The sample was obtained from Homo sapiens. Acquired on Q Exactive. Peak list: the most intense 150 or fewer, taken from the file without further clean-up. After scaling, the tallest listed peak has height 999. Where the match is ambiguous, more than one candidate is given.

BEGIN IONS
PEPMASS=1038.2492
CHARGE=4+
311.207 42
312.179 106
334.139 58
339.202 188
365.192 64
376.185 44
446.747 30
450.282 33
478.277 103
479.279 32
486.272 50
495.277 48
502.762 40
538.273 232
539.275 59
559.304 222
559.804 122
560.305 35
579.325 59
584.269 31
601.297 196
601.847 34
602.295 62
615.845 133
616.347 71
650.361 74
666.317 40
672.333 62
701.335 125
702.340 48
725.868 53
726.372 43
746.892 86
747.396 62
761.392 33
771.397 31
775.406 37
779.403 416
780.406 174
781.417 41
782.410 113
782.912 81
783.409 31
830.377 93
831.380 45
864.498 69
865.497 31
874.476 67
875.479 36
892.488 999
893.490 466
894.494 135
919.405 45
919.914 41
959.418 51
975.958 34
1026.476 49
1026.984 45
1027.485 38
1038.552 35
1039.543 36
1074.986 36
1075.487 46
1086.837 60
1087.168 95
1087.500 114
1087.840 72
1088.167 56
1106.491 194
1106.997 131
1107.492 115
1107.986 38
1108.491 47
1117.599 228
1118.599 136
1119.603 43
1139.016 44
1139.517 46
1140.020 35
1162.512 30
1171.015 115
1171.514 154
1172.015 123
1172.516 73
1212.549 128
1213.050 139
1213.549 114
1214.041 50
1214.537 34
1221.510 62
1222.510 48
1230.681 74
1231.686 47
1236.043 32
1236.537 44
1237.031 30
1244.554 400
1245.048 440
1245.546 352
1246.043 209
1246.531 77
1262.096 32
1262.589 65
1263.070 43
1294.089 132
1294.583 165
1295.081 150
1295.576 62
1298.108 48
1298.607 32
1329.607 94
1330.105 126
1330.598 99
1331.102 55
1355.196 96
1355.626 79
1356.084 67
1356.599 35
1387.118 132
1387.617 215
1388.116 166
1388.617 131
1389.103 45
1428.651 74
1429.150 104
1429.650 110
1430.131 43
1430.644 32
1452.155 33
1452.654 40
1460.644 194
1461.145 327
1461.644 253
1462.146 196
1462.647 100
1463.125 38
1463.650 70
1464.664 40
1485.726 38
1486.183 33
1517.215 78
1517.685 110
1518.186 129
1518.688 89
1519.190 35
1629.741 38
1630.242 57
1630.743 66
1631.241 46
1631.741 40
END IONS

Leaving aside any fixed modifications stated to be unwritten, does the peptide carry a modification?
Yes, report carbamidomethylation on C19 and oxidation on M23.

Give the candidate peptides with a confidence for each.
LGGHITAEIPQIFDAVFEC[Carbamidomethyl]TLNM[Oxidation]INKDFEEYPEHR (prob. 0.99)

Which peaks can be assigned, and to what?
| m/z | ion |
|---|---|
| 312.179 | y2 |
| 334.139 | int FDA |
| 339.202 | int IPQ |
| 365.192 | b4 |
| 376.185 | int IFD |
| 446.747 | b9^2 |
| 450.282 | a5 |
| 478.277 | b5 |
| 479.279 | b5 M+1 |
| 486.272 | b10-H2O^2 |
| 495.277 | b10^2 |
| 538.273 | y4 |
| 539.275 | y4 M+1 |
| 559.304 | b11^2 |
| 559.804 | b11^2 M+1 |
| 560.305 | b11^2 M+2 |
| 579.325 | b6 |
| 601.297 | int PQIFD |
| 602.295 | int PQIFD M+1 |
| 615.845 | b12^2 |
| 616.347 | b12^2 M+1 |
| 650.361 | b7 |
| 672.333 | int PQIFDA |
| 701.335 | y5 |
| 702.340 | y5 M+1 |
| 746.892 | b14^2 |
| 747.396 | b14^2 M+1 |
| 761.392 | b8-H2O |
| 779.403 | b8 |
| 780.406 | b8 M+1 |
| 781.417 | b8 M+2 |
| 782.410 | b15^2 |
| 782.912 | b15^2 M+1 |
| 783.409 | b15^2 M+2 |
| 830.377 | y6 |
| 831.380 | y6 M+1 |
| 864.498 | a9 |
| 865.497 | a9 M+1 |
| 874.476 | b9-H2O |
| 875.479 | b9-H2O M+1 |
| 892.488 | b9 |
| 893.490 | b9 M+1 |
| 894.494 | b9 M+2 |
| 919.405 | y14^2 |
| 919.914 | y14^2 M+1 |
| 959.418 | y7 |
| 975.958 | y15^2 |
| 1026.476 | y16^2 |
| 1026.984 | y16^2 M+1 |
| 1027.485 | y16^2 M+2 |
| 1086.837 | y26^3 |
| 1087.168 | y26^3 M+1 |
| 1087.500 | y26^3 M+2 |
| 1087.840 | y26^3 M+3 |
| 1106.491 | y8 |
| 1107.492 | y8 M+1 |
| 1108.491 | y8 M+2 |
| 1117.599 | b11 |
| 1118.599 | b11 M+1 |
| 1119.603 | b11 M+2 |
| 1139.016 | y18-CH4SO^2 |
| 1139.517 | y18-CH4SO^2 M+1 |
| 1140.020 | y18-CH4SO^2 M+2 |
| 1171.015 | y18^2 |
| 1171.514 | y18^2 M+1 |
| 1172.015 | y18^2 M+2 |
| 1172.516 | y18^2 M+3 |
| 1212.549 | y19-CH4SO^2 |
| 1213.050 | y19-CH4SO^2 M+1 |
| 1213.549 | y19-CH4SO^2 M+2 |
| 1214.041 | y19-CH4SO^2 M+3 |
| 1221.510 | y9 |
| 1222.510 | y9 M+1 |
| 1230.681 | b12 |
| 1231.686 | b12 M+1 |
| 1236.043 | y19-NH3^2 |
| 1236.537 | y19-NH3^2 M+1 |
| 1237.031 | y19-NH3^2 M+2 |
| 1244.554 | y19^2 |
| 1245.048 | y19^2 M+1 |
| 1245.546 | y19^2 M+2 |
| 1246.043 | y19^2 M+3 |
| 1262.096 | y20-CH4SO^2 |
| 1262.589 | y31^3 |
| 1294.089 | y20^2 |
| 1294.583 | y20^2 M+1 |
| 1295.081 | y20^2 M+2 |
| 1295.576 | y20^2 M+3 |
| 1329.607 | y21^2 |
| 1330.105 | y21^2 M+1 |
| 1330.598 | y21^2 M+2 |
| 1331.102 | y21^2 M+3 |
| 1387.118 | y22^2 |
| 1387.617 | y22^2 M+1 |
| 1388.116 | y22^2 M+2 |
| 1388.617 | y22^2 M+3 |
| 1428.651 | y23-CH4SO^2 |
| 1429.150 | y23-CH4SO^2 M+1 |
| 1429.650 | y23-CH4SO^2 M+2 |
| 1430.131 | y23-CH4SO^2 M+3 |
| 1452.155 | y23-NH3^2 |
| 1452.654 | y23-NH3^2 M+1 |
| 1460.644 | y23^2 |
| 1461.145 | y23^2 M+1 |
| 1461.644 | y23^2 M+2 |
| 1462.146 | y23^2 M+3 |
| 1629.741 | y26^2 |
| 1630.242 | y26^2 M+1 |
| 1630.743 | y26^2 M+2 |
| 1631.241 | y26^2 M+3 |